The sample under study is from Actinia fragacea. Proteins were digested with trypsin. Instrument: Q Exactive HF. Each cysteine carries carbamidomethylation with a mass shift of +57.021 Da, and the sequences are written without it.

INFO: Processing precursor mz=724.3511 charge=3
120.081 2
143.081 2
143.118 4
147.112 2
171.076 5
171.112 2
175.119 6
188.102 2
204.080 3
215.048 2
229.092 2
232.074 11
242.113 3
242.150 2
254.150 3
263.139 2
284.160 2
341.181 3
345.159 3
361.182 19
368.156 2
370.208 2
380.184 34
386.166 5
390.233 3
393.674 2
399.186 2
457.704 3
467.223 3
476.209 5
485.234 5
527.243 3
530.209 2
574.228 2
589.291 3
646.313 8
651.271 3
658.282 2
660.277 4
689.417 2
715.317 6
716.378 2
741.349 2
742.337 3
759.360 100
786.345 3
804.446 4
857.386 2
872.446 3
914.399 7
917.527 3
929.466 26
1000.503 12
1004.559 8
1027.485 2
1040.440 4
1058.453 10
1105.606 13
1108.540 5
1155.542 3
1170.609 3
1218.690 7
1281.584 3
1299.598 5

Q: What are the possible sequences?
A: GSPGAVGEMGASGLAGLP[+15.9949]GIDGER (confidence 0.90)

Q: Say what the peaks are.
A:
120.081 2 [none]
143.081 2 [internal P[+15.9949]G-CO]
143.118 4 [internal AV-CO]
147.112 2 [none]
171.076 5 [internal P[+15.9949]G]
171.112 2 [internal AV]
175.119 6 [y1]
188.102 2 [none]
204.080 3 [none]
215.048 2 [none]
229.092 2 [none]
232.074 11 [none]
242.113 3 [b3]
242.150 2 [internal GLA]
254.150 3 [none]
263.139 2 [none]
284.160 2 [internal GLP[+15.9949]]
341.181 3 [internal GLP[+15.9949]G]
345.159 3 [none]
361.182 19 [y3]
368.156 2 [none]
370.208 2 [none]
380.184 34 [y7^2]
386.166 5 [none]
390.233 3 [none]
393.674 2 [none]
399.186 2 [internal P[+15.9949]GID]
457.704 3 [none]
467.223 3 [none]
476.209 5 [y4]
485.234 5 [none]
527.243 3 [none]
530.209 2 [none]
574.228 2 [none]
589.291 3 [y5]
646.313 8 [y6]
651.271 3 [none]
658.282 2 [none]
660.277 4 [none]
689.417 2 [none]
715.317 6 [none]
716.378 2 [none]
741.349 2 [y7-H2O]
742.337 3 [y7-NH3]
759.360 100 [y7]
786.345 3 [b9]
804.446 4 [none]
857.386 2 [none]
872.446 3 [y8]
914.399 7 [b11]
917.527 3 [none]
929.466 26 [y9]
1000.503 12 [y10]
1004.559 8 [none]
1027.485 2 [none]
1040.440 4 [b13-H2O]
1058.453 10 [b13]
1105.606 13 [none]
1108.540 5 [none]
1155.542 3 [none]
1170.609 3 [y12]
1218.690 7 [none]
1281.584 3 [b16-H2O]
1299.598 5 [b16]

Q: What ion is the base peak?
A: The ion at m/z 759.360 is y7, corresponding to the last 7 residues (PGIDGER), charge 1+.